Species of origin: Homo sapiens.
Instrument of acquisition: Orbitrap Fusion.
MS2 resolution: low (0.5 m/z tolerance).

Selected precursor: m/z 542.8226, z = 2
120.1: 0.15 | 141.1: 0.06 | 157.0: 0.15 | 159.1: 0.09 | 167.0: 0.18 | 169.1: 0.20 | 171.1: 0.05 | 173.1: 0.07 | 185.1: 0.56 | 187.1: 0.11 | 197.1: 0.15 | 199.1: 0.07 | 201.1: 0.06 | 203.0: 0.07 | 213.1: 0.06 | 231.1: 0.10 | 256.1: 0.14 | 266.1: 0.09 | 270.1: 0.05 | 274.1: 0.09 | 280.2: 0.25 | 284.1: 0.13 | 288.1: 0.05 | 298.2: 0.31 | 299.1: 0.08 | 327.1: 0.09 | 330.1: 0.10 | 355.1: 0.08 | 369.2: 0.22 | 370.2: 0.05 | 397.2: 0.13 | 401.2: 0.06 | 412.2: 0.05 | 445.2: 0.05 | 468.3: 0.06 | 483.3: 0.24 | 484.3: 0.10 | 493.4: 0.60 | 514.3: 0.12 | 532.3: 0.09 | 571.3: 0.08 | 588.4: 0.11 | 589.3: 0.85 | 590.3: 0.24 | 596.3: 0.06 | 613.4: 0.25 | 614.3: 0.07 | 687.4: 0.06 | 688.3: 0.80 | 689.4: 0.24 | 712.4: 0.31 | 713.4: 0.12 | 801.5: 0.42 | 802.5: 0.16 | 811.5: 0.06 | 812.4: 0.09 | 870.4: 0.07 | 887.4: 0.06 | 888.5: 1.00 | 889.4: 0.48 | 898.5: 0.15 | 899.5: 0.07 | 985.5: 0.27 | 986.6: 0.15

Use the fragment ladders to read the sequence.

Neutral precursor mass: 1083.631 Da, from m/z 542.8226 at charge 2+.

y ladder as read from the C-terminus, with water plus a proton (19.018) as the base:
y 185.1: +166.1 = a gap that this step does not resolve
y 298.2: +113.1 = L/I
y 445.2: +147.0 = F
y 532.3: +87.1 = S
y 589.3: +57.0 = G
y 688.3: +99.0 = V
y 801.5: +113.2 = L/I
y 888.5: +87.0 = S
y 985.5: +97.0 = P
Whole peptide (MH+) minus the last y ion: 99.1 = V

b-ion ladder, read starting at the N-terminus, from a single proton (1.007):
b2 197.1: +196.1 = maybe P + V; order not shown
b3 284.1: +87.0 = S
b4 397.2: +113.1 = L/I

Partial sequence: VPSLVGSFL[166.1]. L stands for leucine or isoleucine, which have the same mass.

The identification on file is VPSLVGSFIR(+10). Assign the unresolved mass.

- R(+10): calculated 166.109, observed 166.1
The peptide's calculated mass is 1083.632 Da.

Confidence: 99%
Matched peaks: 185.1 y1 | 298.2 y2 | 445.2 y3 | 532.3 y4 | 589.3 y5 | 688.3 y6 | 801.5 y7 | 401.2 y7²⁺ | 888.5 y8 | 985.5 y9 | 493.4 y9²⁺ | 197.1 b2 | 284.1 b3 | 397.2 b4 | 167.0 y1-H2O | 280.2 y2-H2O | 514.3 y4-H2O | 571.3 y5-H2O | 870.4 y8-H2O | 266.1 b3-H2O | 169.1 a2 | 256.1 a3 | 369.2 a4 | 468.3 a5 | 120.1 Imm-F | 590.3 y5+i | 689.4 y6+i | 802.5 y7+i | 889.4 y8+i | 986.6 y9+i